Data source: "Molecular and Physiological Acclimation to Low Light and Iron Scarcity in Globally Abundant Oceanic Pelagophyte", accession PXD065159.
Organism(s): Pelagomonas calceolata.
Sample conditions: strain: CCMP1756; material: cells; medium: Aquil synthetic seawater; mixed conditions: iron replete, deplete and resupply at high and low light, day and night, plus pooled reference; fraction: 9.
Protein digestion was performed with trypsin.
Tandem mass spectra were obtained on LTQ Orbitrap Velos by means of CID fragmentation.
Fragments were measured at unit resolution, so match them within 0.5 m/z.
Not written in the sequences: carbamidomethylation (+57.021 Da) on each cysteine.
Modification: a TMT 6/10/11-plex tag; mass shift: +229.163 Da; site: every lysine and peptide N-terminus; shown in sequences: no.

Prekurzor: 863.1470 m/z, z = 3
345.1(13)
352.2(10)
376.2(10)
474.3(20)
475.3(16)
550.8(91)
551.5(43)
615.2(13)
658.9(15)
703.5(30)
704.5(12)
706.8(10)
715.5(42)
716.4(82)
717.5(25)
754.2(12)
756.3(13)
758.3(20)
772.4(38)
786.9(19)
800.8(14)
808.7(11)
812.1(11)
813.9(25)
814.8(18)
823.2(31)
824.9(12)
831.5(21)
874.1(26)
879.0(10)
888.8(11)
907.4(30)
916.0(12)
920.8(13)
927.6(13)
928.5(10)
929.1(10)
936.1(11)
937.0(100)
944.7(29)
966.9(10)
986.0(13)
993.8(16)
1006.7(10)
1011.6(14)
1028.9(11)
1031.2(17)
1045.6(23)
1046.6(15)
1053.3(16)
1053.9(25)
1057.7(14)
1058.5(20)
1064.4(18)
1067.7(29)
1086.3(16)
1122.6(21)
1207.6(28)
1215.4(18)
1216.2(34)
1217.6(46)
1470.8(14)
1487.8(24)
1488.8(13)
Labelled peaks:
mz,ion
474.3,y(4)
716.4,y(6) +LE
831.5,y(7) +D
944.7,y(8) +I
1045.6,y(9) +T
1487.8,y(13)
345.1,b(1) +D
550.8,b(6)^2
715.5,b(9)^2 +QSN
772.4,b(10)^2 +L
879.0,b(12)^2 +TI
1057.7,b(15)^2 +DLE
1086.3,b(16)^2 +G
1470.8,y(13)-NH3
927.6,b(13)-H2O^2 or y(8)-NH3
717.5,y(6)+i
1046.6,y(9)+i
1488.8,y(13)+i
Best candidate: DLLKGDQSNLTIDLEGLER
Confidence: 99%
Other candidates: none in contention
Modified residues: only the fixed ones
Elemental formula: C106[13C]8H193N27[15N]2O38
Calculated mass: 2586.4270 Da
Share of listed intensity explained: 35%
Protein: J domain-containing protein (PECAL_4P15450, A0A8J2SKV2)
Organism: Pelagomonas calceolata
Observed mass: 2586.419 Da
Order not fixed by the main ion series: L2-D6, Q7-N9, L14-E15, L17-R19